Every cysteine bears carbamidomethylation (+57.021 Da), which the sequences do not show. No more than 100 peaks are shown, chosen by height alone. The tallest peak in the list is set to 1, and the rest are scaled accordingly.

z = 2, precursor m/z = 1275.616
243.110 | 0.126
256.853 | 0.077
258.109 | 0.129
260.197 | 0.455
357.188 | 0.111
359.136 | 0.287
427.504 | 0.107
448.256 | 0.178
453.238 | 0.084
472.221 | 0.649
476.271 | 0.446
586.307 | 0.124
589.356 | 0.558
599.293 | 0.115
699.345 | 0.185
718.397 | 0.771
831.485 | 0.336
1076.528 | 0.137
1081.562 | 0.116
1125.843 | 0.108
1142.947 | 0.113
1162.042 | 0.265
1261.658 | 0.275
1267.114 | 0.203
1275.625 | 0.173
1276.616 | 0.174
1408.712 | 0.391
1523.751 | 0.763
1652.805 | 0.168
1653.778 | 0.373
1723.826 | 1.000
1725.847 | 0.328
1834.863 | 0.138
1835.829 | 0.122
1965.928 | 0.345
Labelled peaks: 243.110 int. NQ, 260.197 y2, 359.136 int. DWG, 472.221 b4, 476.271 y4, 589.356 y5, 699.345 b6, 718.397 y6, 831.485 y7, 1261.658 y11, 1267.114 precursor-NH3^2+, 1408.712 y12, 1523.751 y13, 1723.826 y15, 1834.863 y16-NH3, 1965.928 y17
Proposed peptide: IDWGLNQAEDFTDDVIELTDIK
Confidence in the match: high, 99%
Mods: none
Bond coverage: 12 of 21
Protein's organism: Nematostella vectensis
Measured neutral mass: 2549.217 Da
Order not shown by the fragments: I1-G4, A8-E9, T12-V15, T19-D20, I21-K22

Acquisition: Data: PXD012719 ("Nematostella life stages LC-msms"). Sample organism: Nematostella vectensis. Enzyme: trypsin. The measurements were made on Q Exactive. Charge deconvolution was applied to those fragments whose charge was readable.